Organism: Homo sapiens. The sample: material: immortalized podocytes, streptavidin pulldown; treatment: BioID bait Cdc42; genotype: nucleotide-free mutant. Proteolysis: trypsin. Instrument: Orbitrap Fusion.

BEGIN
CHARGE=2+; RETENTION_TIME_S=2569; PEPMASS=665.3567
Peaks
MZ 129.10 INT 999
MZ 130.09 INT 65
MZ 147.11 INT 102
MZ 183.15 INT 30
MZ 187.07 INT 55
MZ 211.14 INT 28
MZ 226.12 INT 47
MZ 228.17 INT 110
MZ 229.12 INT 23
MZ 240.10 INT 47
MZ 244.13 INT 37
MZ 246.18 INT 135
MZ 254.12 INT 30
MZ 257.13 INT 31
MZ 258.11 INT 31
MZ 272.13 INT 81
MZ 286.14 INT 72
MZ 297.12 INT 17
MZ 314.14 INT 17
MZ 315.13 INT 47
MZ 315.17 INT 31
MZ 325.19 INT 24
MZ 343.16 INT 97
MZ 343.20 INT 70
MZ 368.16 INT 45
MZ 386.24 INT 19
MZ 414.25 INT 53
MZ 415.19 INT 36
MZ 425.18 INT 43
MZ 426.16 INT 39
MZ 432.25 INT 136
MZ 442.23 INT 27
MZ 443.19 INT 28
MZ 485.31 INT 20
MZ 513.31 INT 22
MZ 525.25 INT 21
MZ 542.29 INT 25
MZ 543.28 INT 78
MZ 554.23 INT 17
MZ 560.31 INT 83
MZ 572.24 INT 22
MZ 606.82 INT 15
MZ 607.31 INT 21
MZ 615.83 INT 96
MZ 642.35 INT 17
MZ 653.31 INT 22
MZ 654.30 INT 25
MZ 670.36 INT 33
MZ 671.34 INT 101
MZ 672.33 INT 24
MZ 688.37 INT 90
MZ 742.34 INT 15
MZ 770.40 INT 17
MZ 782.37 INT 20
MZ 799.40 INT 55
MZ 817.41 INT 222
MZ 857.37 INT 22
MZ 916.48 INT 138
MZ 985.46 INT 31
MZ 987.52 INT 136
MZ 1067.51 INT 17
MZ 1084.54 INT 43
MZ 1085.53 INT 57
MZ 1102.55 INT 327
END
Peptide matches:
1. VKDAVEQQGEVK (confident, 99%)
PTMs: none
Formula: C56H96N16O21
Calculated mass: 1328.6936 Da
Precursor mass error: +3.9 ppm
Explained intensity: 82%
Cleavages seen: 10 of 11
Source protein: Cell growth-regulating nucleolar protein (LYAR, Q9NX58)
Measured neutral mass: 1328.699 Da
Peak identities: 129.10 y1-H2O | 130.09 y1-NH3 | 147.11 y1 | 187.07 int DA | 211.14 b2-NH3 | 228.17 b2 | 229.12 int VE | 240.10 int EQ-H2O | 244.13 int KD | 246.18 y2 | 257.13 int QQ | 258.11 int EQ | 286.14 int DAV | 297.12 int QGE-H2O | 315.13 int QGE | 315.17 int KDA | 325.19 b3-H2O | 343.20 b3 | 415.19 int DAVE | 432.25 y4 | 443.19 int EQQG | 485.31 a5 | 513.31 b5 | 543.28 y5-NH3 | 560.31 y5 | 606.82 y11-H2O 2+ | 607.31 y11-NH3 2+ | 615.83 y11 2+ | 642.35 b6 | 670.36 y6-H2O | 671.34 y6-NH3 | 688.37 y6 | 799.40 y7-H2O | 817.41 y7 | 916.48 y8 | 987.52 y9 | 1067.51 b10-NH3 | 1084.54 b10 | 1085.53 y10-NH3 | 1102.55 y10